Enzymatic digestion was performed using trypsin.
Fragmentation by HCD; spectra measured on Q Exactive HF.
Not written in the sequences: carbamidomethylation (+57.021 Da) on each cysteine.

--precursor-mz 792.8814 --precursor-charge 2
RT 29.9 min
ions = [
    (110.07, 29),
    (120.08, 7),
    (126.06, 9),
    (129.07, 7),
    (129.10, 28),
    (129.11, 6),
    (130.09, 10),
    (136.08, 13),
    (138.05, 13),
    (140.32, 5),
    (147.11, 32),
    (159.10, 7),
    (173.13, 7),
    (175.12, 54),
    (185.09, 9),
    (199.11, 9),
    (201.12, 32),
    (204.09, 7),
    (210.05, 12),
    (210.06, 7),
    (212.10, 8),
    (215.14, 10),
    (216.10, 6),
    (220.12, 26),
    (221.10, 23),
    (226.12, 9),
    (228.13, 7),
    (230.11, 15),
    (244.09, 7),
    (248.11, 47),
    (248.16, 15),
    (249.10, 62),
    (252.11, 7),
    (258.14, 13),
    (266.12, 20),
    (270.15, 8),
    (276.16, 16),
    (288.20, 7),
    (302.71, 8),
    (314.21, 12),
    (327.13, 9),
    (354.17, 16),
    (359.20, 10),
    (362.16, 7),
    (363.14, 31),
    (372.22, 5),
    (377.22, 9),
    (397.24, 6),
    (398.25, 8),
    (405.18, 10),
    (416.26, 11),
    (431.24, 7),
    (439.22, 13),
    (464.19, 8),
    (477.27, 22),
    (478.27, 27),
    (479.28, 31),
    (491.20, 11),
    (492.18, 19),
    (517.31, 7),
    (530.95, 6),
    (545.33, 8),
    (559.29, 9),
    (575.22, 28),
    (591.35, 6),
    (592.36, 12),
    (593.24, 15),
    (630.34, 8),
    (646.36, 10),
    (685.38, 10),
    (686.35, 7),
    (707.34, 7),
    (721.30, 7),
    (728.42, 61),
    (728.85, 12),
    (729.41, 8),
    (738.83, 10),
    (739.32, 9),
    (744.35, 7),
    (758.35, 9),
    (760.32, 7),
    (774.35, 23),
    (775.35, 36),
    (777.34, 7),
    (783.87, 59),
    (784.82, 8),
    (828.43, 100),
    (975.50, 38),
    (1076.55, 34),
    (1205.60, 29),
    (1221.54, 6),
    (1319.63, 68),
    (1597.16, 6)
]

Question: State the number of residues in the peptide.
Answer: The peptide is 13 residues long.

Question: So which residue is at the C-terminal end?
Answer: Residue: arginine (R).

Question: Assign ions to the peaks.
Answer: H immonium 110.07, F immonium 120.08, R immonium 129.11, y1 175.12, internal PT 199.11, internal NE-CO 216.10, internal NE 244.09, b2-H2O 248.11, b2-NH3 249.10, internal HN 252.11, b2 266.12, internal PTA 270.15, b3-H2O 362.16, b3-NH3 363.14, y3 431.24, b4-H2O 491.20, b4-NH3 492.18, b5-NH3 593.24, y5 630.34, y12++ 728.85, b6-H2O 739.32, parent-H2O++ 783.87, y7 828.43, y8 975.50, y9 1076.55, y10 1205.60, y11 1319.63

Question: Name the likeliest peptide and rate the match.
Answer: QHNETFPTAQQQR [0.99]

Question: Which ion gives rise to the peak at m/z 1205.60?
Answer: Ion y10 is the peak at m/z 1205.60: the last 10 residues (ETFPTAQQQR), charge 1+.

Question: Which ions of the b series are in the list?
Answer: b2.

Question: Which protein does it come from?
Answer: V-SNARE coiled-coil homology domain-containing protein (vamp-7, Q95XH1, Caenorhabditis elegans), residues 159 to 171.